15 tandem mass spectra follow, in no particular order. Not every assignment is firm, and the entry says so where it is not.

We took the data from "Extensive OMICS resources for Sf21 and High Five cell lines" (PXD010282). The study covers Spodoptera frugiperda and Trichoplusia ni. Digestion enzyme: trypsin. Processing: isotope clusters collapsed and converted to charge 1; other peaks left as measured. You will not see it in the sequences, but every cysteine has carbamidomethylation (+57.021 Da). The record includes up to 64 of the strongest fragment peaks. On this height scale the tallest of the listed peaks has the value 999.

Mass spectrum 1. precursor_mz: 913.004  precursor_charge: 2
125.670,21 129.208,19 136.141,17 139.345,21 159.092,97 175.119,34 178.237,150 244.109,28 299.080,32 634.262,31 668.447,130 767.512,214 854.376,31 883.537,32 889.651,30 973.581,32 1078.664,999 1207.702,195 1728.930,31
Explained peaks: y1 (175.12), y6 (668.45), y7 (767.51), y10 (1078.66), y11 (1207.70), int. GW (244.11), imm. W (159.09)
Assignment: IGWNFEPVDVPIALVR
Confidence: 90%
Backbone bonds with an ion: 5 of 15

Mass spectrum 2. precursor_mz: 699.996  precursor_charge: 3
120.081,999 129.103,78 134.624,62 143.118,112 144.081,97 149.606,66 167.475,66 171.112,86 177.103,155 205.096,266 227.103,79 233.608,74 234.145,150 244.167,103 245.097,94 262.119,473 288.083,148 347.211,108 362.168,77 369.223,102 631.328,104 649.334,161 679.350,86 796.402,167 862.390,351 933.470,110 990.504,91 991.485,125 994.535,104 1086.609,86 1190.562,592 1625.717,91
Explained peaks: y2 (234.15), y7 (649.33), y8 (796.40), y9 (933.47), y12 (1190.56), y17^2+ (862.39), b2 (205.10), b3 (262.12), y1-18 (129.10), y7-18 (631.33), a2 (177.10), int. GL-28 (143.12), int. GL (171.11), int. GDD (288.08), int. DFV (362.17), imm. F (120.08)
Assignment: FGGLGDDFVAEGHFGGGMLSK
Confidence: 90%
Backbone bonds with an ion: 8 of 20

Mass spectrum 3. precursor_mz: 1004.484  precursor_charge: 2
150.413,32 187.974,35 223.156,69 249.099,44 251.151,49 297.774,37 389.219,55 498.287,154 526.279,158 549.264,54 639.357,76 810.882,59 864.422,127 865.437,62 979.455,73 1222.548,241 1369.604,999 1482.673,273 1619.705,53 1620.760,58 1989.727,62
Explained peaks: y5 (549.26), y8 (864.42), y9 (979.46), y11 (1222.55), y12 (1369.60), y13 (1482.67), b3 (389.22), b4 (526.28), b5 (639.36), a4 (498.29), int. HI-28 (223.16), int. HI (251.15)
Assignment: FLQHIFQDDIAMGSETR
Confidence: 90%
Backbone bonds with an ion: 7 of 16

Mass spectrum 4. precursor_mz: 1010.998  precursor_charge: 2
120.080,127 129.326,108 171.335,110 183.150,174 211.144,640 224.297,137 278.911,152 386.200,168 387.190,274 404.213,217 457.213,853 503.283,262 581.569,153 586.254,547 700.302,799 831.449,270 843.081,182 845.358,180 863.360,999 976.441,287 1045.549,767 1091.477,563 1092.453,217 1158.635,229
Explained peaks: y10 (1045.55), y11 (1158.64), b8 (863.36), b9 (976.44)
Assignment: M[Oxidation]TVDEGVDITEAGDRGVLK
Confidence: 60%
Alternative assignments: none of these (confidence 40%)

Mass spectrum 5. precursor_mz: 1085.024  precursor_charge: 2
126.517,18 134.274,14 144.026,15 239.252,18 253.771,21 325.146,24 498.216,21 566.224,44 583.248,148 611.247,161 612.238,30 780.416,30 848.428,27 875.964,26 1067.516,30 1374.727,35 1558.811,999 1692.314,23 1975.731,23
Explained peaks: y12 (1374.73), y14 (1558.81), y15^2+ (848.43), b6 (611.25), a6 (583.25)
Assignment: GTEDAHPSSSVQVQELSIER
Confidence: 60%
Alternative assignments: none of these (confidence 40%)

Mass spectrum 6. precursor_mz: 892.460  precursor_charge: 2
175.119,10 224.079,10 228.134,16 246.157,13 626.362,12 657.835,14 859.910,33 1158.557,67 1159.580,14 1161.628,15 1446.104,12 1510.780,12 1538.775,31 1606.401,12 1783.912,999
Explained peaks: y1 (175.12), y2 (246.16), y10 (1158.56), y11^2+ (657.84), b2 (228.13), b5 (626.36), b10 (1161.63), b13 (1538.78), a13 (1510.78), prec (1783.91)
Assignment: LNIERPAFGYFTEAR
Confidence: 90%
Backbone bonds with an ion: 6 of 14

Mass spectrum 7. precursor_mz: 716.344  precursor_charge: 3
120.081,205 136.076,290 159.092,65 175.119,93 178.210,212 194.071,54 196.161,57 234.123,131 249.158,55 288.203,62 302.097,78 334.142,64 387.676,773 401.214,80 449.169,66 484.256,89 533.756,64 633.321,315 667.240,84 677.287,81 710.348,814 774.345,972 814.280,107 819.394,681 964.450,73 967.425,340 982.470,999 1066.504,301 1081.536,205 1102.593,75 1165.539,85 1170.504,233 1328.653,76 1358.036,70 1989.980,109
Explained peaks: y1 (175.12), y2 (288.20), y5 (633.32), y6 (819.39), y7 (982.47), y8 (1081.54), b8 (967.43), b9 (1066.50), b9^2+ (533.76), b11 (1328.65), y7-18 (964.45), prec-18^3+ (710.35), imm. F (120.08), imm. Y (136.08), imm. W (159.09)
Assignment: FPQHEDVNVVYWSEEIR
Confidence: 90%
Backbone bonds with an ion: 7 of 16

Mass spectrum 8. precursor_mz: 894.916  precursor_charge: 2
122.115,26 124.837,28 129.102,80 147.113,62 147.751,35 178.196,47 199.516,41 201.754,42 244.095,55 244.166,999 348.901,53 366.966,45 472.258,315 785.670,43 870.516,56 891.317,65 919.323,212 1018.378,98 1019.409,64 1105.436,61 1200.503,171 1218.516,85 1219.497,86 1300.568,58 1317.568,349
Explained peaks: y1 (147.11), y2 (244.17), y4 (472.26), y8 (870.52), b2 (244.10), b7 (919.32), b8 (1018.38), b9 (1105.44), b10 (1218.52), b11 (1317.57), y1-18 (129.10), b10-18 (1200.50), b11-17 (1300.57)
Assignment: ENFCCAHVSLVPMPK
Confidence: 99%
Backbone bonds with an ion: 8 of 14

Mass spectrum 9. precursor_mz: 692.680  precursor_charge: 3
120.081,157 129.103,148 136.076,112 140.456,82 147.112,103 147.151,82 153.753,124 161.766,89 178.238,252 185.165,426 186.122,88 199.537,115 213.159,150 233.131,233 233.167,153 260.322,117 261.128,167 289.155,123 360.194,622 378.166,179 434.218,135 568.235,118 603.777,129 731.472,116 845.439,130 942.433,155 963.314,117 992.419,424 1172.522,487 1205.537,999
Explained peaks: y3 (434.22), y7 (992.42), y10 (1205.54), b2 (261.13), b3 (360.19), a2 (233.13), int. LV-28 (185.17), int. LV (213.16), imm. Y (136.08)
Assignment: M[Oxidation]LVLLGEVGGVEEYHVCR
Confidence: 90%
Backbone bonds with an ion: 5 of 17

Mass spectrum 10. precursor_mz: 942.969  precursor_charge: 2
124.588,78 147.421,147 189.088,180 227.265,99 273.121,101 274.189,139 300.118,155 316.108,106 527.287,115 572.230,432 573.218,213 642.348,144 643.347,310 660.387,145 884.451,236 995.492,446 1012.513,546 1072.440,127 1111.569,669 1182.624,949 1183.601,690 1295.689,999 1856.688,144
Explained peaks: y5 (527.29), y8 (884.45), y9 (1012.51), y10 (1111.57), y11 (1182.62), y12 (1295.69), y9-17 (995.49), b3-18 (300.12), b6-18 (572.23), b6-17 (573.22), a2 (189.09), int. SNA (273.12)
Assignment: ESTSNALAVQLDESGHVK
Confidence: 90%
Backbone bonds with an ion: 6 of 17

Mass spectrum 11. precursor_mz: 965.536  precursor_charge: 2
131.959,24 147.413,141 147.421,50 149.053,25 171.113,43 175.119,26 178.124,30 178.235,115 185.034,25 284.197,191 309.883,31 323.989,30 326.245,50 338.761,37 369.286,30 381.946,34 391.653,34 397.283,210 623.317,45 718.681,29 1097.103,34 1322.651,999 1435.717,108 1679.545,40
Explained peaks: y1 (175.12), y5 (623.32), b2 (171.11), b3 (284.20), b4 (397.28), a4 (369.29), int. VLL (326.25)
Assignment: AVLLVLPGLTGSADADYVR
Confidence: 90%
Backbone bonds with an ion: 5 of 18

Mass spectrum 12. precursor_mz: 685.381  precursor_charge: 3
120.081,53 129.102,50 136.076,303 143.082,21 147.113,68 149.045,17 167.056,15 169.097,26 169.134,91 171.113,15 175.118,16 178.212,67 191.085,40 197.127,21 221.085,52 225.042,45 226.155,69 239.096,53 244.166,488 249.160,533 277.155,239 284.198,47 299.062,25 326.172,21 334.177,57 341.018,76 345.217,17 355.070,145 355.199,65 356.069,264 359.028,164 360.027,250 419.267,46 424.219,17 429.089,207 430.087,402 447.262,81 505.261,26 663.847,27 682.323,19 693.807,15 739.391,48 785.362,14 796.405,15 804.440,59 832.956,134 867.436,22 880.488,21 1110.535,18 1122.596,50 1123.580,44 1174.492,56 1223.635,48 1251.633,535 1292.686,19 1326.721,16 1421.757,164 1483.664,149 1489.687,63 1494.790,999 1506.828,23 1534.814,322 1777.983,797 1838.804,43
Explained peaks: y1 (147.11), y2 (244.17), y12^2+ (663.85), y14 (1494.79), y15^2+ (804.44), y16^2+ (832.96), y17 (1777.98), b2 (277.16), b4 (447.26), y1-18 (129.10), y2-18 (226.16), y3-18 (355.20), y14-17^2+ (739.39), y17-18^2+ (880.49), a2 (249.16), a4 (419.27), int. PA (169.10), int. LG (171.11), int. ILG (284.20), imm. Y (136.08)
Assignment: YILGLPATNERPATALEPK
Confidence: 90%
Backbone bonds with an ion: 7 of 18

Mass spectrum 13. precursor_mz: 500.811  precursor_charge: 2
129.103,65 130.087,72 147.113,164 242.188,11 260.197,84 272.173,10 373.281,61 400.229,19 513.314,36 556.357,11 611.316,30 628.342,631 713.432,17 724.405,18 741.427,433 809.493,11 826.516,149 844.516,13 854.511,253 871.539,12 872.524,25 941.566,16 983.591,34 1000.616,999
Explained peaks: y1 (147.11), y2 (260.20), y3 (373.28), y8 (844.52), b4 (400.23), b5 (513.31), b6 (628.34), b7 (741.43), b8 (854.51), y1-18 (129.10), y1-17 (130.09), y2-18 (242.19), b6-17 (611.32), b7-17 (724.41), a7 (713.43), a8 (826.52), prec (1000.62)
Assignment: RATALDLLK
Confidence: 99%
Backbone bonds with an ion: 6 of 8

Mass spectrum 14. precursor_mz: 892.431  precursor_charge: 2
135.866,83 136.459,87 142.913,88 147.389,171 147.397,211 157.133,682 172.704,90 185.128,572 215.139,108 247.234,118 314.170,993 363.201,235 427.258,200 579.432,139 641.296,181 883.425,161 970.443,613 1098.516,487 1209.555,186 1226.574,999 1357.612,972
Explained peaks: y3 (363.20), y5 (641.30), y7 (883.43), y8 (970.44), y9 (1098.52), y10 (1226.57), y11 (1357.61), b2 (185.13), b3 (314.17), b4 (427.26), y10-17 (1209.56), a2 (157.13)
Assignment: AIEIMQQSELYDTSR
Confidence: 99%
Backbone bonds with an ion: 9 of 14

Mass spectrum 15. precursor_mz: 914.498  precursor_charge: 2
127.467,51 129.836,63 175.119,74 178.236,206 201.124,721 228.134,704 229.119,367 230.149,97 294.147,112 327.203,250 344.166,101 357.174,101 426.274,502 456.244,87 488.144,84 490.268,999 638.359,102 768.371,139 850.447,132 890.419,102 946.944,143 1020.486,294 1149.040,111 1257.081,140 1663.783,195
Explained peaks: y2 (294.15), y4 (490.27), b2 (228.13), b3 (327.20), b4 (456.24), y2-64 (230.15), int. PVM[Oxidation] (344.17), int. EVQ (357.17)
Assignment: LNVEVQSLVEQVPVM[Oxidation]K
Confidence: 90%
Backbone bonds with an ion: 5 of 15